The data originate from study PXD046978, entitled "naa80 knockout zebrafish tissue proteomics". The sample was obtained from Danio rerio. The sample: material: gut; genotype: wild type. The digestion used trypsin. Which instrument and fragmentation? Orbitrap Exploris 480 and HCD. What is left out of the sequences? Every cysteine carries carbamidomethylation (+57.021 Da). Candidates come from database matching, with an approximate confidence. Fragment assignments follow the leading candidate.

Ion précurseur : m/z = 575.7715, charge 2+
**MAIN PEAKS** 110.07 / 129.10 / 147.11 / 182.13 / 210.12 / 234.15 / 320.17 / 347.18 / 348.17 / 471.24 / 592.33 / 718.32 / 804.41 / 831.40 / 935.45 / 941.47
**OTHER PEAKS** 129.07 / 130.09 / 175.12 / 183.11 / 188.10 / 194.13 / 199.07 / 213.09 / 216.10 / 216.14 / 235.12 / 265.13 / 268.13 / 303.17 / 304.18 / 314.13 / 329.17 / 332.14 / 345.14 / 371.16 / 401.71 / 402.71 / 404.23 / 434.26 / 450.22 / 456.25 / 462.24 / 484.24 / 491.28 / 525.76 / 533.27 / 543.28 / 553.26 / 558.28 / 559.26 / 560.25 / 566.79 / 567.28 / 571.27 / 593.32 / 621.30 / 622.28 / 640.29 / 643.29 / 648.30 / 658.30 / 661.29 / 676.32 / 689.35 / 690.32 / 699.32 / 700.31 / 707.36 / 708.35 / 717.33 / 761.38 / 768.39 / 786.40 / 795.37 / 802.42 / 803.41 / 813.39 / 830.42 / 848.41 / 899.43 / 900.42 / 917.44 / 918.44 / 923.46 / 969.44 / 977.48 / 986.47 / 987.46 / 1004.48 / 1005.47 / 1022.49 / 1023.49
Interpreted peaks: {"y1+ +R": 175.12, "y3+ +QT": 404.23, "y4+ +E": 533.27, "y5+ +D": 648.30, "y6+ +L": 761.38, "y7+ +S": 848.41, "y8+ +S": 935.45, "b2+ +TN": 216.10, "b2-NH3+": 199.07, "a2+": 188.10}
Likeliest peptide: TNSSLDEQTR (probable, 90%)
Calculated mass: 1149.5262 Da
Mass error: +2.0 ppm
Protein match: E1 ubiquitin-activating enzyme (uba1, A0A8M2B975)
Residues: 165-174
Taxon: Danio rerio
Observed mass: 1149.528 Da
Order not fixed by the main ion series: T1-N2, Q8-T9